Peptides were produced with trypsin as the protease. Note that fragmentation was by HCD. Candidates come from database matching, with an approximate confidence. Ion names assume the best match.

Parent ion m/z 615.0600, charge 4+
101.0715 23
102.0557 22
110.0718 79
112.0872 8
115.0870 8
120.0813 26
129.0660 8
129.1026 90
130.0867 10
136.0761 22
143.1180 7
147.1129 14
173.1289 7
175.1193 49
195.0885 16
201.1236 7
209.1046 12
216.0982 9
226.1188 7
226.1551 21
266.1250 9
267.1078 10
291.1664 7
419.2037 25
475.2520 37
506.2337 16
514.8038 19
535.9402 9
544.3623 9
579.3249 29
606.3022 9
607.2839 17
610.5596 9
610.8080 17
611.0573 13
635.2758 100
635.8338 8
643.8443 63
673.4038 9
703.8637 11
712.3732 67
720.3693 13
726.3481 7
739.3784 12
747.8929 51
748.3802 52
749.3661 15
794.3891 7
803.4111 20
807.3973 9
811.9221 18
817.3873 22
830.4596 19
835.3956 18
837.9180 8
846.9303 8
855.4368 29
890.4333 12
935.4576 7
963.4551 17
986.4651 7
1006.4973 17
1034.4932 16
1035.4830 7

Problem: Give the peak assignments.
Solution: y_1 +R at 175.1193, y_4 +KLQ at 544.3623, y_5 +E at 673.4038, y_8^2+ +AQR at 514.8038, y_9^2+ +E at 579.3249, y_10^2+ +E at 643.8443, y_11^2+ +H at 712.3732, y_11^3+ at 475.2520, y_12^2+ +A at 747.8929, y_13^2+ +Q at 811.9221, y_14^2+ +S at 855.4368, b_3 +RFD at 419.2037, b_4 +S at 506.2337, b_5 +E at 635.2758, b_7 +LS at 835.3956, b_8 +Q at 963.4551, b_9 +A at 1034.4932, y_11-17^2+ at 703.8637, y_12-17^2+ at 739.3784, y_13-17^2+ at 803.4111, y_14-17^2+ at 846.9303, b_7-18 at 817.3873, a_5 at 607.2839, a_7 at 807.3973, a_8 at 935.4576, a_9 at 1006.4973, precursor-18^4+ at 610.5596, precursor-17^4+ at 610.8080, internal LS-28 at 173.1289, internal LS at 201.1236, internal AH at 209.1046, internal SQ at 216.0982, internal HE at 267.1078, Q immonium at 101.0715, E immonium at 102.0557, H immonium at 110.0718, R-17 immonium at 112.0872, F immonium at 120.0813, precursor-17^4+ M+1 at 611.0573

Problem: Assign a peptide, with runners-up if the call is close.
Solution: RFDSELSQAHEEAQREKLQR [very high]

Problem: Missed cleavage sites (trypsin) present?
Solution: Number missed: 3, directly after R1, R15 and K17.